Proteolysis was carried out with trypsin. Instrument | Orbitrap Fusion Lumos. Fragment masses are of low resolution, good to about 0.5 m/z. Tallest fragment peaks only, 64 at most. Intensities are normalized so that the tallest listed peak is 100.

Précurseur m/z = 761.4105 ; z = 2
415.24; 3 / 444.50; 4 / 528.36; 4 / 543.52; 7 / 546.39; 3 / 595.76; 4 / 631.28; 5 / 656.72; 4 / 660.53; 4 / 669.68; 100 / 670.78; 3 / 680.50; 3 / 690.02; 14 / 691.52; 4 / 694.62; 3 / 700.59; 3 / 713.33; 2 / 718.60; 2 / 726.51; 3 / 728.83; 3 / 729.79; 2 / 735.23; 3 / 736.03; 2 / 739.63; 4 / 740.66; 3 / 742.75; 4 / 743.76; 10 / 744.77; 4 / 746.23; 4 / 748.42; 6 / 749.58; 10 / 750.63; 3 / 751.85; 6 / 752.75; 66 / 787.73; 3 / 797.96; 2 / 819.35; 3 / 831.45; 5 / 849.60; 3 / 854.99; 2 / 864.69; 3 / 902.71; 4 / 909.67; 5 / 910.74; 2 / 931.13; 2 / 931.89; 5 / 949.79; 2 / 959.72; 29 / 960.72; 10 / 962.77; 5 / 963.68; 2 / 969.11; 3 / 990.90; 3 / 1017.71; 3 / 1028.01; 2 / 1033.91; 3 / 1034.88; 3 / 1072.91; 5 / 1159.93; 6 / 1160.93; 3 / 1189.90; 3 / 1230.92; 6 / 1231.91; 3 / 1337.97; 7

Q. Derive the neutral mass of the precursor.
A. 1520.806 Da, obtained as 2 × (m/z − 1.00728).

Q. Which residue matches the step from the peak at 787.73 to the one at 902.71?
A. With a residue mass of 115.03, aspartate (D) matches the gap of 114.98.

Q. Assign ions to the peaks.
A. 444.50 (y4); 543.52 (y5 +V); 656.72 (y6 +I); 787.73 (y7 +M); 902.71 (y8 +D); 959.72 (y9 +G); 1072.91 (y10 +I); 1159.93 (y11 +S); 546.39 (b5-NH3); 718.60 (b7-NH3); 849.60 (b8-NH3); 752.75 (precursor-H2O++); 960.72 (y9 isotope); 1160.93 (y11 isotope)

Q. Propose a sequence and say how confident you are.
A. QYASIGDMIVAVVR - 99%

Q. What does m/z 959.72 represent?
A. The signal at m/z 959.72 corresponds to y9, namely the last 9 residues (GDMIVAVVR), charge 1+.